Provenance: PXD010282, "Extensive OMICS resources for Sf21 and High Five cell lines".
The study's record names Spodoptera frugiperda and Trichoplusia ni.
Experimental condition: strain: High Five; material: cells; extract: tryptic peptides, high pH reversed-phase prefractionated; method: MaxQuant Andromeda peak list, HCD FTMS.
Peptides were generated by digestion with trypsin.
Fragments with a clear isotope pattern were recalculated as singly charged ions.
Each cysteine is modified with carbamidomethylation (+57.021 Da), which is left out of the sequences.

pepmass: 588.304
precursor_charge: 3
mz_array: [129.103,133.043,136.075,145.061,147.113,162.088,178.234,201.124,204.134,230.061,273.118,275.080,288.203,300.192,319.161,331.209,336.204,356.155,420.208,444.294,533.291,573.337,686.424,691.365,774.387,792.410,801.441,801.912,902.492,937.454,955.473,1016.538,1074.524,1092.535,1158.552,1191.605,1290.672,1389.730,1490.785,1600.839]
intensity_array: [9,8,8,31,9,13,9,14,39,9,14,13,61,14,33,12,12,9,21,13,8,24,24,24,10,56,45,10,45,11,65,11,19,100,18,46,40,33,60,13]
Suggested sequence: SGQTVVVHYTGTLTN(+0.98)GK, near certain
Modifications: deamidation on N15
Formula: C76H123N21O27
Calculated monoisotopic mass: 1761.8897 Da
Matched intensity: 68%
Bond coverage: 14 of 16
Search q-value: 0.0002
Neutral mass: 1761.890 Da
Peak assignments: y1-H2O = 129.103, imm Y = 136.075, b2 = 145.061, y1 = 147.113, TV internal = 201.124, y2 = 204.134, b3 = 273.118, TVV internal = 300.192, y3 = 319.161, VVH internal = 336.204, b4-H2O = 356.155, y4 = 420.208, y5 = 533.291, y7 = 691.365, y8 = 792.410, y9-H2O = 937.454, y9 = 955.473, y10-H2O = 1074.524, y10 = 1092.535, y11 = 1191.605, y12 = 1290.672, y13 = 1389.730, y14 = 1490.785, y15-H2O = 1600.839